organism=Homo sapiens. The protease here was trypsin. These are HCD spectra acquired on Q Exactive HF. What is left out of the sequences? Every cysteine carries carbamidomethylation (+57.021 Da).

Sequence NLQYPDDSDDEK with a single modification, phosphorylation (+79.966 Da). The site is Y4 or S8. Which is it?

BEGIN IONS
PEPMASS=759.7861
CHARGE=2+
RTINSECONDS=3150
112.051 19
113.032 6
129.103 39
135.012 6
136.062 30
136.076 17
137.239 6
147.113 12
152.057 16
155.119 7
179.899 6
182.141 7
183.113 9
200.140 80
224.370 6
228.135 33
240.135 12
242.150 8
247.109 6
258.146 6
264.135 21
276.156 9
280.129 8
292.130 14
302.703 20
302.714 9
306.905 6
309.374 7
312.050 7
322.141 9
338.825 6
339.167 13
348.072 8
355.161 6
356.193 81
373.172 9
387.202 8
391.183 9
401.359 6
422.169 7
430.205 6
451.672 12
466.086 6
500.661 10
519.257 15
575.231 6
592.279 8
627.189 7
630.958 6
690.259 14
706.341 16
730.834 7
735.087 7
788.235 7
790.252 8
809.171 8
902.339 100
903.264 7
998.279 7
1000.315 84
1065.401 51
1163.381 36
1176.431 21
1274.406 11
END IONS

It is on S8, making the peptide NLQYPDDS(ph)DDEK. A modification at S8 accounts for y8^2 at 500.661, b4 at 519.257 and y8 at 1000.315, whereas one at Y4 does not.

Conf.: 99%
Explained peaks: 129.103 y1-H2O, 136.076 Y immonium, 147.113 y1, 200.140 a2, 228.135 b2, 242.150 internal LQ, 258.146 y2-H2O, 264.135 internal QY-CO, 276.156 y2, 292.130 internal QY, 339.167 b3-NH3, 356.193 b3, 373.172 y3-H2O, 391.183 y3, 451.672 y8-H3PO4^2, 500.661 y8^2, 519.257 b4, 575.231 y5-H3PO4, 690.259 y6-H3PO4, 788.235 y6, 902.339 y8-H3PO4, 903.264 y7, 1000.315 y8, 1065.401 y9-H3PO4, 1163.381 y9, 1274.406 y10-NH3